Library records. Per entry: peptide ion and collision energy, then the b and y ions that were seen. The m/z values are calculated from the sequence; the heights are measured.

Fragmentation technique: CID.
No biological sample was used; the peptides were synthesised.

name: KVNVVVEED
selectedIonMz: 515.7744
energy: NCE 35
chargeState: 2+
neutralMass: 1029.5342
m_z: [639.419,540.350,768.461,491.198,392.130,441.282,590.267,449.256,897.504,263.087,384.734,689.335,342.214,803.378,228.171,902.447,320.213,221.145]
I: [100,67,56,52,51,49,46,36,33,17,10,7,5,4,4,2,2,1]
label: ["b(6)","b(5)","b(7)","y(4)","y(3)","b(4)","y(5)","b(8)++","b(8)","y(2)","b(7)++","y(6)","b(3)","y(7)","b(2)","y(8)","b(6)++","b(4)++"]

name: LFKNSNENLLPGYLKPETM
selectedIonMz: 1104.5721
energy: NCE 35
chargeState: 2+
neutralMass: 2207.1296
m_z: [1035.518,1173.626,1731.943,1148.602,974.496,477.201,1603.848,1060.542,605.296,979.523,1375.729,1490.764,1819.890,938.465,718.380,833.415,1705.847,947.458,1030.047,1261.686,1504.772,881.444,1618.815,1270.679,587.317,1327.700,503.298,704.373,1048.030,590.330,802.428,866.475,1947.984,635.843,688.368,910.448,664.354,389.255,853.427,518.263,380.149,631.347]
I: [100,48,19,11,10,10,8,8,7,5,5,5,4,4,3,3,3,2,2,2,2,2,2,2,1,1,1,1,1,1,1,1,1,1,1,1,1,1,1,1,1,1]
label: ["y(9)","b(10)","b(15)","y(10)","y(17)++","y(4)","b(14)","b(9)","y(5)","b(17)++","y(12)","b(13)","y(16)","y(8)","y(6)","b(7)","y(15)","b(8)","b(18)++","y(11)","y(13)","y(7)","y(14)","b(11)","b(10)++","b(12)","b(4)","b(6)","y(18)++","b(5)","b(14)++","b(15)++","y(17)","b(11)++","y(12)++","y(16)++","b(12)++","b(3)","y(15)++","y(9)++","y(3)","y(11)++"]

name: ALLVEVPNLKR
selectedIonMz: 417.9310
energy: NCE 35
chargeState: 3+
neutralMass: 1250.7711
m_z: [534.332,477.790,428.256,185.128,298.213,397.281,363.735,314.200,627.394,526.324,590.874,625.392,530.341,175.119,303.214,726.462,265.674,855.505]
I: [100,20,12,11,6,4,3,3,1,1,1,1,1,1,1,1,1,1]
label: ["y(9)++","y(8)++","y(7)++","b(2)","b(3)","b(4)","y(6)++","y(5)++","y(5)","b(5)","y(10)++","b(6)","y(4)","y(1)","y(2)","y(6)","y(4)++","y(7)"]

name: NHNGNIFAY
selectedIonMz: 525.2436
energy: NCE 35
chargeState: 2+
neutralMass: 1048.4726
m_z: [434.707,868.406,182.081,797.369,650.300,400.187,253.118,798.378,399.188,513.271,627.314,537.216,366.152,423.173,684.335,252.109,269.112,935.437,212.090]
I: [100,47,29,23,15,12,12,7,5,3,2,2,1,1,1,1,1,1,1]
label: ["b(8)++","b(8)","y(1)","b(7)","b(6)","y(3)","y(2)","y(7)","b(7)++","y(4)","y(5)","b(5)","b(3)","b(4)","y(6)","b(2)","b(5)++","y(8)","b(4)++"]

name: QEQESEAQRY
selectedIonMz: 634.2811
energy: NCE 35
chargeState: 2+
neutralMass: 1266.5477
m_z: [537.278,753.353,338.182,466.241,543.744,666.321,882.395,258.108,1010.454,505.731,515.210,930.380,731.284,602.242,386.167,802.321,182.081,570.252,1139.496,441.701,1086.481,377.180]
I: [100,94,76,57,56,50,42,34,31,19,12,11,8,8,7,7,3,2,1,1,1,1]
label: ["y(4)","y(6)","y(2)","y(3)","b(9)++","y(5)","y(7)","b(2)","y(8)","y(8)++","b(4)","b(8)","b(6)","b(5)","b(3)","b(7)","y(1)","y(9)++","y(9)","y(7)++","b(9)","y(6)++"]

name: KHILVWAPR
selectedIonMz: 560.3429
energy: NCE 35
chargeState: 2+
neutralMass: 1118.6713
m_z: [496.295,741.441,529.288,854.525,492.329,945.567,175.119,628.357,991.584,379.245,591.398,343.209,266.161,848.514,272.172,777.477,473.287,427.766,424.761,389.242,296.202,371.224,265.148]
I: [100,19,18,14,10,8,7,7,6,4,3,3,2,2,2,2,1,1,1,1,1,1,1]
label: ["y(8)++","y(6)","y(4)","y(7)","b(4)","b(8)","y(1)","y(5)","y(8)","b(3)","b(5)","y(3)","b(2)","b(7)","y(2)","b(6)","b(8)++","y(7)++","b(7)++","b(6)++","b(5)++","y(6)++","y(4)++"]

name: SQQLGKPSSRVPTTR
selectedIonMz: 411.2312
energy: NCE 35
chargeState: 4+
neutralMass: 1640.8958
m_z: [476.276,500.780,433.589,395.895,334.189,216.098,518.962,593.339,457.241,344.156,452.254,321.682,376.888,377.214,642.357,474.267,456.253,422.570,573.336,649.881,175.119,564.828,370.208,237.637,413.725,287.171,535.291,683.875,584.825,276.167,826.442,729.437,489.935,189.111,633.352]
I: [100,26,24,19,18,11,4,3,2,2,2,2,2,2,1,1,1,1,1,1,1,1,1,1,1,1,1,1,1,1,1,1,1,1,1]
label: ["y(13)+++","y(9)++","y(12)+++","y(11)+++","y(9)+++","b(2)","y(14)+++","y(11)++","b(4)","b(3)","y(8)++","b(6)++","y(10)+++","y(3)","b(6)","y(4)","b(13)+++","b(12)+++","y(5)","y(12)++","y(1)","y(10)++","b(7)++","y(4)++","b(8)++","y(5)++","b(10)++","b(13)++","b(11)++","y(2)","b(8)","y(6)","b(14)+++","y(3)++","b(12)++"]

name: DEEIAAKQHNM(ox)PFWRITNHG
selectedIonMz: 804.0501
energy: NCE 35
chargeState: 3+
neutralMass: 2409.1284
m_z: [962.473,1099.526,926.955,763.359,1127.574,1019.015,374.119,891.436,642.288,935.439,1083.537,568.770,558.241,487.203,690.814,697.374,883.453,827.389,694.830,629.278,885.431,1042.505,564.291,245.077,1022.490,428.189,443.219,637.809,857.388,1136.533,511.749,327.141,1030.522,541.273,1283.568,1274.610,442.230,379.190,271.140,349.191,1388.653,1168.055,1380.621,1713.769,1525.712]
I: [100,63,53,39,37,35,34,33,29,28,26,24,20,19,19,17,16,14,14,13,12,12,11,10,10,10,9,8,8,7,6,6,6,5,4,4,4,3,2,2,2,1,1,1,1]
label: ["y(16)++","b(18)++","y(15)++","y(12)++","y(9)","y(17)++","b(3)","y(14)++","b(11)++","b(15)++","y(18)++","b(10)++","b(5)","b(4)","b(12)++","y(6)","y(7)","y(13)++","y(11)++","b(6)","b(8)","b(17)++","y(9)++","b(2)","b(9)","y(4)","b(8)++","y(10)++","b(14)++","b(10)","b(9)++","y(3)","y(8)","y(5)","b(11)","y(10)","y(7)++","b(7)++","y(5)++","y(6)++","y(11)","b(19)++","b(12)","b(14)","y(12)"]